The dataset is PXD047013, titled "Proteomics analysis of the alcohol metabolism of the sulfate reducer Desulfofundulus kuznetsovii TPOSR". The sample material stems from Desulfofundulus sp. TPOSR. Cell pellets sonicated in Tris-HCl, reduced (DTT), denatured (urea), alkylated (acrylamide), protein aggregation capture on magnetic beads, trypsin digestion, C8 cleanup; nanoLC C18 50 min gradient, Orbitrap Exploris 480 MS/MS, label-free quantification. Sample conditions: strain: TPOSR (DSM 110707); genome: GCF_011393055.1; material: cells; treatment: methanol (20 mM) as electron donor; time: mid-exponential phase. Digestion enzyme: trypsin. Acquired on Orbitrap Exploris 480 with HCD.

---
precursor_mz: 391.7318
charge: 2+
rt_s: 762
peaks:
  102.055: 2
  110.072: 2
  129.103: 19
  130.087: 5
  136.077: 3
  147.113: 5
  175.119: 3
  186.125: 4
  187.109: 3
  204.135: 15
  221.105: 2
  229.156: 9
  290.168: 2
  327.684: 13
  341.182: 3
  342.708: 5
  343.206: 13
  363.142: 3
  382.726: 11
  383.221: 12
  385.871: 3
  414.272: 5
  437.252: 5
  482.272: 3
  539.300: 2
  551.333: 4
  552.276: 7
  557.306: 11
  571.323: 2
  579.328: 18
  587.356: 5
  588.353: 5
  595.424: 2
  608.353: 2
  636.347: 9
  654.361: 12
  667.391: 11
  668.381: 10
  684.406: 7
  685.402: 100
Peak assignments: y1 at 147.113; y2 at 204.135; y5 at 588.353; y6 at 685.402; y6^2+ at 343.206; b5 at 579.328; b5^2+ at 290.168; b6 at 636.347; y1-H2O at 129.103; y1-NH3 at 130.087; y2-H2O at 186.125; y2-NH3 at 187.109; y5-NH3 at 571.323; y6-H2O at 667.391; y6-NH3 at 668.381; a5 at 551.333; a6 at 608.353; precursor-H2O^2+ at 382.726; precursor-NH3^2+ at 383.221; int(PRVE) at 482.272; int(PRVEG) at 539.300; imm. E at 102.055
Leading candidate: PPRVEGK [high, 95%]
PTMs: none; Chemical formula: C34H59N11O10; Error: +5.6 ppm; Share of listed intensity explained: 72%; Cleavages seen: 4 of 6; Protein: Adenylate kinase (adk, A0A1M6DJV5); Protein positions: 143-149